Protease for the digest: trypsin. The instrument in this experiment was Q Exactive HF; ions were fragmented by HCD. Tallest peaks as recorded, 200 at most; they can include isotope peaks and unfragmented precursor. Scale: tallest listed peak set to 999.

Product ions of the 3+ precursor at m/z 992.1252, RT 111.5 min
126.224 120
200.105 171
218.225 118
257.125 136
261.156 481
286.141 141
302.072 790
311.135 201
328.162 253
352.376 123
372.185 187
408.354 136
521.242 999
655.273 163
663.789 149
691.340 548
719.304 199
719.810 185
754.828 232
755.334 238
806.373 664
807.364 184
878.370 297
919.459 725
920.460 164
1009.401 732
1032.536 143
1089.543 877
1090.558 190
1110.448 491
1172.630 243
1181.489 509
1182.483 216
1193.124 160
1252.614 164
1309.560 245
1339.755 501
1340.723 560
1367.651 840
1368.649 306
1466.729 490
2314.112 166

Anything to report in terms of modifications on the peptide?
Negative.

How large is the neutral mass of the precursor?
Evaluating 3 × (m/z − 1.00728) gives 2973.354 Da.

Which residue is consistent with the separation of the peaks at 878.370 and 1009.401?
The gap amounts to 131.031; the matching residue is methionine (M) at residue mass 131.040.

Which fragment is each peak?
y2 = 261.156, y4 = 521.242, y6 = 691.340, y7 = 806.373, y8 = 919.459, y9 = 1032.536, y10 = 1089.543, y11 = 1252.614, y12 = 1367.651, y13 = 1466.729, b7 = 878.370, b8 = 1009.401, b9 = 1110.448, b10 = 1181.489, b11 = 1309.560, b11(2+) = 655.273, b12(2+) = 719.304, b13(2+) = 754.828, y3-H2O = 372.185, internal-QQ = 257.125, internal-AVD = 286.141, internal-AQQ = 328.162, b12(2+) M+1 = 719.810, b13(2+) M+1 = 755.334, y8 M+1 = 920.460, b10 M+1 = 1182.483, y12 M+1 = 1368.649

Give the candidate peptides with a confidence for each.
DTERDNFMTAQQAVDYGLIDGIMENK - almost certain, 99%

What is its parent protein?
ATP-dependent Clp protease proteolytic subunit (clpP, A0A3S6QMX2, Liquorilactobacillus hordei), residues 168 to 193.

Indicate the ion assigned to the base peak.
The annotation at m/z 521.242 is y4, which stands for the last 4 residues (MENK), charge 1+.

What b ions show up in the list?
b7, b8, b9, b10, b11, b12 and b13.